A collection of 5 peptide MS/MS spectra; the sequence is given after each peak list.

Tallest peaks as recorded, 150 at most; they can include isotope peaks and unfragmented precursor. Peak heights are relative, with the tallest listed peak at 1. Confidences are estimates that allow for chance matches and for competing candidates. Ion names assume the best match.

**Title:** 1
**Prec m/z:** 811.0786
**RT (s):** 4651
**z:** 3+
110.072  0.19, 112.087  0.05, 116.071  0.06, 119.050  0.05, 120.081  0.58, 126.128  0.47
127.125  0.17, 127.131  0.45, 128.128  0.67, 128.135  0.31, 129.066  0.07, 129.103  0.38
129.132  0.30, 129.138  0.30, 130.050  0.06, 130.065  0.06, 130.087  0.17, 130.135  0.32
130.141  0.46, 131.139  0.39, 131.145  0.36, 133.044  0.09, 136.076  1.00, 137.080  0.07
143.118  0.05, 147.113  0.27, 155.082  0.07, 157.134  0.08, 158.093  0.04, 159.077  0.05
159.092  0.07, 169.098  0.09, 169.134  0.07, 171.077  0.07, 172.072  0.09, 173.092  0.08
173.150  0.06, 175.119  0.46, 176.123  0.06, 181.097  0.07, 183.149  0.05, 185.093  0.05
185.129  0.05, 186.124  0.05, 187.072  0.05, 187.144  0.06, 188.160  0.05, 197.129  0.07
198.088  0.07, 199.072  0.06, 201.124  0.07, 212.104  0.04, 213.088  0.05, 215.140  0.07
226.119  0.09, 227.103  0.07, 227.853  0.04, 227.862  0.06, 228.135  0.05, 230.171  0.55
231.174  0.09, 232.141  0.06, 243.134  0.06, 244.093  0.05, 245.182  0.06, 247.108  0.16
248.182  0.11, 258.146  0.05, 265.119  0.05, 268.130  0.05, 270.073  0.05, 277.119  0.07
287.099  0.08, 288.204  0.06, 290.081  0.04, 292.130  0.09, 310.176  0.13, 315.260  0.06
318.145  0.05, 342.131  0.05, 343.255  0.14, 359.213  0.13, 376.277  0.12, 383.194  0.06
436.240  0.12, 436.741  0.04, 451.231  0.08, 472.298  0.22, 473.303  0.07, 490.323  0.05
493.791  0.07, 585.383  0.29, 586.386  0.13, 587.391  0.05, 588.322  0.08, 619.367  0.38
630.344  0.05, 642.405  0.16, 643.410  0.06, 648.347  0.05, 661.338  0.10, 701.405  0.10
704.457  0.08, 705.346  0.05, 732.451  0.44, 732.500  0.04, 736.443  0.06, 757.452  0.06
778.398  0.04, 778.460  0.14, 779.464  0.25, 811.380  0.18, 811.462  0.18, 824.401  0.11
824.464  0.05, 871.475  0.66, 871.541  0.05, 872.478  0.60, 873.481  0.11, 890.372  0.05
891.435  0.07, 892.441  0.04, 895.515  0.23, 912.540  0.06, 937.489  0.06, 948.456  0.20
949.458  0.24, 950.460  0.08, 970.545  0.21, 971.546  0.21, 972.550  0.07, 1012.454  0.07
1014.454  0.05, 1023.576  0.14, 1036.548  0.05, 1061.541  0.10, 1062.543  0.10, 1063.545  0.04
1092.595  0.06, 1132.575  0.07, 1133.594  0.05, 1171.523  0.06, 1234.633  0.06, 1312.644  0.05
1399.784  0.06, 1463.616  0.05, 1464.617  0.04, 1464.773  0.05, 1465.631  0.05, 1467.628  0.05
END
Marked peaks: 175.119: y1, 288.204: y2, 1012.454: y8, 359.213: b1, 472.298: b2, 585.383: b3, 642.405: b4, 871.475: b6, 970.545: b7, 158.093: y1-NH3, 648.347: y5-CH4SO, 891.435: y7-CH4SO, 948.456: y8-CH4SO, 1061.541: y9-CH4SO, 1132.575: y10-CH4SO, 287.099: int GND, 112.087: Imm-R-NH3, 136.076: Imm-Y, 230.171: whole tag, 126.128: reporter ion, 127.125: reporter ion, 127.131: reporter ion, 128.128: reporter ion, 128.135: reporter ion, 129.132: reporter ion, 129.138: reporter ion, 130.135: reporter ion, 130.141: reporter ion, 131.139: reporter ion, 131.145: reporter ion, 137.080: Imm-Y M+1, 176.123: y1 M+1, 231.174: whole tag M+1, 473.303: b2 M+1, 586.386: b3 M+1, 587.391: b3 M+2, 643.410: b4 M+1, 872.478: b6 M+1, 873.481: b6 M+2, 892.441: y7-CH4SO M+1, 949.458: y8-CH4SO M+1, 950.460: y8-CH4SO M+2, 971.546: b7 M+1, 972.550: b7 M+2, 1062.543: y9-CH4SO M+1, 1063.545: y9-CH4SO M+2
Call: [TMT6plex]-ELIGNDVYTALGNENYM[Oxidation]IR selected as M+1, very strong

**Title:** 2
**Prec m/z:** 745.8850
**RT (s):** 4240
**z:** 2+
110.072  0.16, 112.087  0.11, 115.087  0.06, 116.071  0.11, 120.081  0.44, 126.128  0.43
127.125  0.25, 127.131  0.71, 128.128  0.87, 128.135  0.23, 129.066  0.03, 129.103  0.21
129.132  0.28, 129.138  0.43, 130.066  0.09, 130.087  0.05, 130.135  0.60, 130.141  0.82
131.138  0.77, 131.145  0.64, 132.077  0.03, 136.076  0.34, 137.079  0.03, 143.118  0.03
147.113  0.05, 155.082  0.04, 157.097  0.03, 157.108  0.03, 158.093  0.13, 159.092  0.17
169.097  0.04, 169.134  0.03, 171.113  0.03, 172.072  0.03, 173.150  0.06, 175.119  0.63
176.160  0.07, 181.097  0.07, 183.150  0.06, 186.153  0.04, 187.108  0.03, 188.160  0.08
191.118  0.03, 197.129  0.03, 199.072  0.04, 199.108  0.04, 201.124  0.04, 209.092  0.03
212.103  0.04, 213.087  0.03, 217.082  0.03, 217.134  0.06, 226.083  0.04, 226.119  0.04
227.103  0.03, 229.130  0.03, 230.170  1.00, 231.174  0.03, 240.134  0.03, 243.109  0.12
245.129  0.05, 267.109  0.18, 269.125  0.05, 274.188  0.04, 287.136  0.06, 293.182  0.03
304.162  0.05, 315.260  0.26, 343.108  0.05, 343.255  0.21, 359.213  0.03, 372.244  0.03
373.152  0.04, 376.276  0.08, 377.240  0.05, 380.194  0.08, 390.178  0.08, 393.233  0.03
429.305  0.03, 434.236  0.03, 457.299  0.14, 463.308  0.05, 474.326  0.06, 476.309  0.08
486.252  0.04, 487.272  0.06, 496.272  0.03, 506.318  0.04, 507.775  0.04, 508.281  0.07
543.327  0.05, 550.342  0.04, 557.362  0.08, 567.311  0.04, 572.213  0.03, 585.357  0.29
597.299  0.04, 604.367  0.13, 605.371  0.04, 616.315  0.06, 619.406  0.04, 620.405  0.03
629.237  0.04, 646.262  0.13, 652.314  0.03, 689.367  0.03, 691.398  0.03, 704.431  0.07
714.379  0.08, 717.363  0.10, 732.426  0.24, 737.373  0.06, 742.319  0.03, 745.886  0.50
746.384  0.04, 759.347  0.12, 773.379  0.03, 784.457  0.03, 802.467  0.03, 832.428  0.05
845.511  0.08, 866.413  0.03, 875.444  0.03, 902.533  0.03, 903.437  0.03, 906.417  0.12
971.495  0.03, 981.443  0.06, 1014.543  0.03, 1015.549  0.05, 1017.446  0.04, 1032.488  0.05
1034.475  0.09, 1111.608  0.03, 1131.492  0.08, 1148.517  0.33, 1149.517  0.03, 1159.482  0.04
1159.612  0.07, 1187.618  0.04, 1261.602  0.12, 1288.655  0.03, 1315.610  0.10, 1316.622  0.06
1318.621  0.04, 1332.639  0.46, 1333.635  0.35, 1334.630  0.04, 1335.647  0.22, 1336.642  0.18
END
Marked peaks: 175.119: y1, 304.162: y2, 646.262: y6, 759.347: y7, 906.417: y8, 1034.475: y9, 1148.517: y10, 343.255: b1, 457.299: b2, 585.357: b3, 732.426: b4, 845.511: b5, 902.533: b6, 1187.618: b9, 157.108: y1-H2O, 158.093: y1-NH3, 287.136: y2-NH3, 572.213: y5-NH3, 629.237: y6-NH3, 742.319: y7-NH3, 1017.446: y9-NH3, 1131.492: y10-NH3, 315.260: a1, 429.305: a2, 557.362: a3, 704.431: a4, 1159.612: a9, 737.373: p-NH3(2+), 745.886: p(2+), 343.108: int GD[Dehydrated]GM, 390.178: int NQF, 112.087: Imm-R-NH3, 120.081: Imm-F, 230.170: whole tag, 126.128: reporter ion, 127.125: reporter ion, 127.131: reporter ion, 128.128: reporter ion, 128.135: reporter ion, 129.132: reporter ion, 129.138: reporter ion, 130.135: reporter ion, 130.141: reporter ion, 131.138: reporter ion, 131.145: reporter ion, 231.174: whole tag M+1, 746.384: p(2+) M+1, 1149.517: y10 M+1
Call: [TMT6plex]-INQFIGD[Dehydrated]GMER, strong

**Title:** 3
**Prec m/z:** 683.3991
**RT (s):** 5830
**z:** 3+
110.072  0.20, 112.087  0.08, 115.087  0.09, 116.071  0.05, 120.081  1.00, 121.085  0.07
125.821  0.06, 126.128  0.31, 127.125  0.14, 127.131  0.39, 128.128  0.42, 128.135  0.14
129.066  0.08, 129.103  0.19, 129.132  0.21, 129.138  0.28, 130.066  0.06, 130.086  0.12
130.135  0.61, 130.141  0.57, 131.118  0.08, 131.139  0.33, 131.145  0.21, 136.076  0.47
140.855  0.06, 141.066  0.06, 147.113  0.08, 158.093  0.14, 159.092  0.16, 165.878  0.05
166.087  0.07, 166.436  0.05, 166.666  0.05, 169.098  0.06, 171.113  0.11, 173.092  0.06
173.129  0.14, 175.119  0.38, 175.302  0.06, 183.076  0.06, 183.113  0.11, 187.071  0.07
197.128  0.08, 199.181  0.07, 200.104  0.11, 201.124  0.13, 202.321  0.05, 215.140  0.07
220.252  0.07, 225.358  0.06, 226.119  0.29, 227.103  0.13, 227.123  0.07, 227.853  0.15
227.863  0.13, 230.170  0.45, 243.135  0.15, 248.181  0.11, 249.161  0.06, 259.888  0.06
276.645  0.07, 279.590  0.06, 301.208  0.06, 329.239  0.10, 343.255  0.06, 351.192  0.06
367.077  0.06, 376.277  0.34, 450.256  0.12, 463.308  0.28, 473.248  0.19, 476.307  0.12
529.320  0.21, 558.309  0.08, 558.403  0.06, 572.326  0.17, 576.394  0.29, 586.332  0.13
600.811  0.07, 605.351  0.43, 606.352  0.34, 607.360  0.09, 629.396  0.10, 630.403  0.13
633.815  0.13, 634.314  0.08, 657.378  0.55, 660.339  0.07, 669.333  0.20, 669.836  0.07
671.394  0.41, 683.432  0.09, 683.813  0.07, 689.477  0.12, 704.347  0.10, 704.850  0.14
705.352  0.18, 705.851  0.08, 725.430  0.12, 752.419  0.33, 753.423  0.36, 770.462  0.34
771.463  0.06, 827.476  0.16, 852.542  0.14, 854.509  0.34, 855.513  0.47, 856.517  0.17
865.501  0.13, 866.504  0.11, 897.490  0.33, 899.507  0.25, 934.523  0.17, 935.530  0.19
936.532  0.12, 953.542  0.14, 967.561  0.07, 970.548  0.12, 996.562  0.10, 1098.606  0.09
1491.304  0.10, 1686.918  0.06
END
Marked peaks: 175.119: y1, 629.396: y5, 854.509: y7, 329.239: b1, 476.307: b2, 605.351: b3, 752.419: b4, 865.501: b5, 158.093: y1-NH3, 934.523: b6-H2O, 112.087: Imm-R-NH3, 120.081: Imm-F, 230.170: whole tag, 126.128: reporter ion, 127.125: reporter ion, 127.131: reporter ion, 128.128: reporter ion, 128.135: reporter ion, 129.132: reporter ion, 129.138: reporter ion, 130.135: reporter ion, 130.141: reporter ion, 131.139: reporter ion, 131.145: reporter ion, 121.085: Imm-F M+1, 606.352: b3 M+1, 607.360: b3 M+2, 630.403: y5 M+1, 753.423: b4 M+1, 855.513: y7 M+1, 856.517: y7 M+2, 866.504: b5 M+1, 935.530: b6-H2O M+1, 936.532: b6-H2O M+2
Call: [TMT6plex]-VFEFLSLQPQVELLR selected as M+1, very strong

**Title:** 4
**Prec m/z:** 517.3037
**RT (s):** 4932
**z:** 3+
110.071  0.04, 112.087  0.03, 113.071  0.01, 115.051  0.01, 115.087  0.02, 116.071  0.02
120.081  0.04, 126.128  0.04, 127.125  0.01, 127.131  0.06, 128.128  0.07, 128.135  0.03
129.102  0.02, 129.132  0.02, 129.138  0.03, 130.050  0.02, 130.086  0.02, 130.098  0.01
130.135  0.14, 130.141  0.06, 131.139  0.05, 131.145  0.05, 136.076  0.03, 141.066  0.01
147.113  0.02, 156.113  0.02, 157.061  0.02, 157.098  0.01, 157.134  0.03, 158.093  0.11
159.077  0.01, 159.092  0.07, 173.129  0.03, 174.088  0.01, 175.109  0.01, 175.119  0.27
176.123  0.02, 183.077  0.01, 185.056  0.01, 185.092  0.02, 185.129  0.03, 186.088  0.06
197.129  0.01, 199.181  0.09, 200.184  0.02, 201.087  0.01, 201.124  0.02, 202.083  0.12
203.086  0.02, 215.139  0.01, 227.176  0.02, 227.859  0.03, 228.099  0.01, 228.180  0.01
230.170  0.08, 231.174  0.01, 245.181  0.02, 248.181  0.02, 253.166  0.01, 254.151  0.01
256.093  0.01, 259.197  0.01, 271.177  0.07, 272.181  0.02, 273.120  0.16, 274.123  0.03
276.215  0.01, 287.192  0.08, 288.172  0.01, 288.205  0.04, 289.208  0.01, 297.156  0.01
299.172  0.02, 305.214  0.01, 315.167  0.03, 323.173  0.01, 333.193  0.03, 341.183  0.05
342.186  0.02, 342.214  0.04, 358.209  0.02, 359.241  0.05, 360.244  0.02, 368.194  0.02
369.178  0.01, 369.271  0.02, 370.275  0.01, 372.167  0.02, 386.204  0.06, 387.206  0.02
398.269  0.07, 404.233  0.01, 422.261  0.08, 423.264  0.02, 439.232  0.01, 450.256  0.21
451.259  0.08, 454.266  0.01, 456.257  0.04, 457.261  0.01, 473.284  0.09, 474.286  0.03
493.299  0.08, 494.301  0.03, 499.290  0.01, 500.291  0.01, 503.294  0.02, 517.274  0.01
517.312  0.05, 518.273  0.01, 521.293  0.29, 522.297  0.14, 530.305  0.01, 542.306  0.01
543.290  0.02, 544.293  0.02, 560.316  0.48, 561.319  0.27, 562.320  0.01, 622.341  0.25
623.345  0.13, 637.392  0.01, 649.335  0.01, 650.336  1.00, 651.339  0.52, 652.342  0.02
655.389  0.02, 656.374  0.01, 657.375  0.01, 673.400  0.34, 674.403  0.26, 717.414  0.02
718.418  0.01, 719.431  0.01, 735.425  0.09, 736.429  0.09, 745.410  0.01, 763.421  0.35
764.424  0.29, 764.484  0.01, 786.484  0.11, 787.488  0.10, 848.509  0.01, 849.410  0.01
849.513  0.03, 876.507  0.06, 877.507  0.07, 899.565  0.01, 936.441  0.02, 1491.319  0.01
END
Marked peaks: 175.119: y1, 288.205: y2, 359.241: y3, 473.284: y4, 560.316: y5, 673.400: y6, 786.484: y7, 899.565: y8, 287.192: b1, 450.256: b2, 521.293: b3, 650.336: b4, 763.421: b5, 876.507: b6, 158.093: y1-NH3, 271.177: y2-NH3, 342.214: y3-NH3, 456.257: y4-NH3, 542.306: y5-H2O, 543.290: y5-NH3, 655.389: y6-H2O, 656.374: y6-NH3, 745.410: b5-H2O, 259.197: a1, 422.261: a2, 493.299: a3, 622.341: a4, 735.425: a5, 848.509: a6, 157.134: int AI-CO, 173.129: int IS-CO, 174.088: int SN-CO, 183.077: int AE-H2O, 185.129: int AI, 186.088: int NA, 199.181: int LL-CO, 201.087: int AE, 201.124: int IS, 202.083: int SN, 227.176: int LL, 273.120: int SNA, 297.156: int ISN-H2O, 299.172: int NAI, 315.167: int ISN, 386.204: int ISNA, 112.087: Imm-R-NH3, 136.076: Imm-Y, 230.170: whole tag, 126.128: reporter ion, 127.125: reporter ion, 127.131: reporter ion, 128.128: reporter ion, 128.135: reporter ion, 129.132: reporter ion, 129.138: reporter ion, 130.135: reporter ion, 130.141: reporter ion, 131.139: reporter ion, 131.145: reporter ion, 176.123: y1 M+1, 200.184: int LL-CO M+1, 203.086: int SN M+1, 228.180: int LL M+1, 231.174: whole tag M+1, 272.181: y2-NH3 M+1, 274.123: int SNA M+1, 289.208: y2 M+1, 360.244: y3 M+1, 387.206: int ISNA M+1, 423.264: a2 M+1, 451.259: b2 M+1, 457.261: y4-NH3 M+1, 474.286: y4 M+1, 494.301: a3 M+1, 522.297: b3 M+1, 544.293: y5-NH3 M+1, 561.319: y5 M+1, 562.320: y5 M+2, 623.345: a4 M+1, 651.339: b4 M+1, 652.342: b4 M+2, 657.375: y6-NH3 M+1, 674.403: y6 M+1, 736.429: a5 M+1, 764.424: b5 M+1, 787.488: y7 M+1, 849.513: a6 M+1, 877.507: b6 M+1
Call: [TMT6plex]-GYAELLISNAIR selected as M+1, very strong

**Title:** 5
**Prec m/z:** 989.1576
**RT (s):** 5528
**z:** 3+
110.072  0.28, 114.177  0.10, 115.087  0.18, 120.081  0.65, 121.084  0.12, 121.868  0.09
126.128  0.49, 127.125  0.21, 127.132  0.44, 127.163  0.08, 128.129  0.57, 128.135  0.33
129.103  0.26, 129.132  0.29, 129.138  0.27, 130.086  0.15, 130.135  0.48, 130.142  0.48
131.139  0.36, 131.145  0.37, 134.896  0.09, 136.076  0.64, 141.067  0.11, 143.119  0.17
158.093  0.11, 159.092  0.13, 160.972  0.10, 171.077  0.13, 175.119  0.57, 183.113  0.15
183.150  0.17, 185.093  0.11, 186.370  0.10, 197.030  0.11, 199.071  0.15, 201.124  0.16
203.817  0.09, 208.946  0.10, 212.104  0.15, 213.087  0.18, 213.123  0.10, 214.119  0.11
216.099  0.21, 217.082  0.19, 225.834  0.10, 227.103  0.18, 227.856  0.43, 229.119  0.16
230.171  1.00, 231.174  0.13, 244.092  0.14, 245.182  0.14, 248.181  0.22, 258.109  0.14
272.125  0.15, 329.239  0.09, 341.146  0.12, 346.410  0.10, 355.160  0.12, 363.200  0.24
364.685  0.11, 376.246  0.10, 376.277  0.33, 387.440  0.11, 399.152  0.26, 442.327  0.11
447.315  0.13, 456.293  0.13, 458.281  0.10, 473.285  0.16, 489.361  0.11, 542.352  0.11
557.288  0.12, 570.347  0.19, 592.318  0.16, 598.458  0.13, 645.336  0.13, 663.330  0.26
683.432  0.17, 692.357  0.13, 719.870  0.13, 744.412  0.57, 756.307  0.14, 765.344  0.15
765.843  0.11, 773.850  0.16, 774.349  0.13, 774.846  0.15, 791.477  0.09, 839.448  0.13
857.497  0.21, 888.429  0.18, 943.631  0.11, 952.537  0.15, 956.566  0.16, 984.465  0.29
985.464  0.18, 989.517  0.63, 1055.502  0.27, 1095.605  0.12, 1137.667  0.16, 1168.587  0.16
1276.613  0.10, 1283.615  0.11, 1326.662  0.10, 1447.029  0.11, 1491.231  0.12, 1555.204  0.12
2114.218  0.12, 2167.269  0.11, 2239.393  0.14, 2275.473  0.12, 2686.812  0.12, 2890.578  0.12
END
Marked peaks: 175.119: y1, 363.200: y3, 692.357: y6, 984.465: y8, 1055.502: y9, 1168.587: y10, 1283.615: y11, 683.432: b4, 952.537: b7, 719.870: b11(2+), 158.093: y1-NH3, 183.150: a2, 136.076: Imm-Y, 230.171: whole tag, 126.128: reporter ion, 127.125: reporter ion, 127.132: reporter ion, 128.129: reporter ion, 128.135: reporter ion, 129.132: reporter ion, 129.138: reporter ion, 130.135: reporter ion, 130.142: reporter ion, 131.139: reporter ion, 131.145: reporter ion, 231.174: whole tag M+1, 985.464: y8 M+1
Call: LPDK[TMT6plex]PGDEELDMLDLAYELTDTSR, strong

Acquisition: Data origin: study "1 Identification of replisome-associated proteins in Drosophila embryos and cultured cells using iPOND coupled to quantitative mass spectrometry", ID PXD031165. Sample organism: Drosophila melanogaster. Sample details: extract: iPOND streptavidin pull-down of EdU-labelled nascent chromatin; multiplexed conditions: EdU pulse and thymidine chase replicates. Protease used: trypsin. The method of fragmentation was HCD.